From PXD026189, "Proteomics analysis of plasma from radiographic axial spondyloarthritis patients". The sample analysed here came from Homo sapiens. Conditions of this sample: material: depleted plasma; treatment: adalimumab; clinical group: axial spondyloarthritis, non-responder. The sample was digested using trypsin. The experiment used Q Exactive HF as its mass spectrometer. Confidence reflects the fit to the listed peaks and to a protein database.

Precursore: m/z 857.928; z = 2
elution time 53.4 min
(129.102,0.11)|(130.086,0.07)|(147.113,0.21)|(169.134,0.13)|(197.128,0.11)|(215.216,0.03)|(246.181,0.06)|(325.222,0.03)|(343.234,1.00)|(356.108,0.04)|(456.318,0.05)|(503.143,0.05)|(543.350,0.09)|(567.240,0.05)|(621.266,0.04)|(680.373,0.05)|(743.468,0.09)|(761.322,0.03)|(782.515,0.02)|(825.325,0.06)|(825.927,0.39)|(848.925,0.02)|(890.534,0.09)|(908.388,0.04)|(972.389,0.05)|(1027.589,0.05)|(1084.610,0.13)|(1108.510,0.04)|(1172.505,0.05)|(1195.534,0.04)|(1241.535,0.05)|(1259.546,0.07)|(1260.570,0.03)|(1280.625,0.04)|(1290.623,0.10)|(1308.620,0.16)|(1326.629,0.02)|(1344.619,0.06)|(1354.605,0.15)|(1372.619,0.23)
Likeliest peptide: (pyro)-QEDM(ox)KGHFSISIPVK, confident
Mods: cyclisation to pyroglutamate on the N-terminus and oxidation on M4
Chemical formula: C76H119N19O24S
Intensity explained: 94%
Backbone bonds with an ion: 11 of 14
Protein match: Alpha-2-macroglobulin (A2M, P01023)
Precursor neutral mass: 1713.841 Da
Residues the ladder does not order: Q1-D3, S9-I10
Fragment matches: 343.234 is y3 | 825.927 is p-64^2 | 1372.619 is b12 | 147.113 is y1 | 1308.620 is b12-64 | 1354.605 is b12-18 | 1084.610 is y10 | 169.134 is int PV-28 | 129.102 is y1-18 | 197.128 is int PV | 743.468 is y7 | 890.534 is y8 | 543.350 is y5 | 130.086 is y1-17 | 1259.546 is b11 | 246.181 is y2 | 1344.619 is a12 | 825.325 is b7 | 456.318 is y4 | 567.240 is b5-64 | 1172.505 is b10 | 972.389 is b8 | 503.143 is b4 | 1241.535 is b11-18 | 680.373 is y12^2 | 1027.589 is y9 | 1195.534 is b11-64 | 908.388 is b8-64 | 1108.510 is b10-64 | 356.108 is b3 | 621.266 is b11-18^2 | 761.322 is b7-64 | 325.222 is y3-18 | 848.925 is p-18^2